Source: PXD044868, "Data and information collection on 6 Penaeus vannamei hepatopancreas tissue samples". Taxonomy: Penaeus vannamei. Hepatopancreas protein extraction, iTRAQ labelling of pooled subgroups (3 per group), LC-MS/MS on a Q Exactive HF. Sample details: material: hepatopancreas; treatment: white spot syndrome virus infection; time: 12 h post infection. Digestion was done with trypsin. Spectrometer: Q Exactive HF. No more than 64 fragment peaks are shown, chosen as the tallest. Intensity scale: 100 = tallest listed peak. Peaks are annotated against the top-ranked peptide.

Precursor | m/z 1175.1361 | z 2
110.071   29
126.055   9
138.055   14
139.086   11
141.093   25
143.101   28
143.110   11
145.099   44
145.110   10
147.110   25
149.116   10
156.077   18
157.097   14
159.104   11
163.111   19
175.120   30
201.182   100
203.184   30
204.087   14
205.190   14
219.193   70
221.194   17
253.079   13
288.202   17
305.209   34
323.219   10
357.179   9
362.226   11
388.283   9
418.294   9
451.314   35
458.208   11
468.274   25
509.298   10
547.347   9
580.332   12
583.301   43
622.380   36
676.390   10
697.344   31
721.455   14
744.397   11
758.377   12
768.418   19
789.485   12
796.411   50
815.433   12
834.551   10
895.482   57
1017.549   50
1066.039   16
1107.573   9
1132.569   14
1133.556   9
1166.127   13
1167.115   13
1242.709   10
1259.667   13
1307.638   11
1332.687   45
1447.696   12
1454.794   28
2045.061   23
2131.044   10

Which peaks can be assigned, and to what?
b5 = 895.48; b4 = 796.41; b2 = 583.30; y3 = 622.38; y1 = 451.31; b3 = 697.34; imm(H) = 110.07; y11 = 1454.79; b1 = 468.27; y12-H2O²⁺ = 768.42; y4 = 721.46; precursor-H2O²⁺ = 1166.13; b11²⁺ = 758.38; b9 = 1307.64; y9 = 1242.71; y2-H2O = 547.35; b7 = 1107.57

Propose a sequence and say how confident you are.
- (itraq8)-YDNVVPDAEHALVGNK(itraq8) [99%]

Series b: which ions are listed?
b1, b2, b3, b4, b5, b7, b9 and b11.

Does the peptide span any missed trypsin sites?
None present.

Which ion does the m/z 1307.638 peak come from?
Identity of m/z 1307.638: b9 - the first 9 residues (YDNVVPDAE), charge 1+.

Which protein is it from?
Protein containing Polysaccharide lyase family 8, central (C7M84_023749, A0A3R7QLT7), residues 346 to 361 (not unique: other genes encoding it, 1).